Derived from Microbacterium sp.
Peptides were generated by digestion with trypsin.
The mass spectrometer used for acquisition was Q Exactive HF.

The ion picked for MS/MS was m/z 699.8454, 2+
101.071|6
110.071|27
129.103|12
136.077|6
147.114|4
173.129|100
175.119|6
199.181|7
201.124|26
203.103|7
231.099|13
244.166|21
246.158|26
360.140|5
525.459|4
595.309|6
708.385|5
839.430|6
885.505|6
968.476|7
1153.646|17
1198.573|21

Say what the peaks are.
| m/z | ion |
|---|---|
| 129.103 | y1-H2O |
| 136.077 | Imm-Y |
| 147.114 | y1 |
| 173.129 | a2 |
| 201.124 | b2 |
| 203.103 | int TE-CO |
| 231.099 | int TE |
| 244.166 | y2 |
| 360.140 | int TEE |
| 595.309 | y5 |
| 708.385 | y6 |
| 839.430 | y7 |
| 968.476 | y8 |
| 1198.573 | y10 |

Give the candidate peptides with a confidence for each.
1. TVTEEMLSTYPK - 0.99

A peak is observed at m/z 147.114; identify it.
m/z 147.114 is assigned as y1, that is, the last residue (K), charge 1+.

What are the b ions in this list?
b2.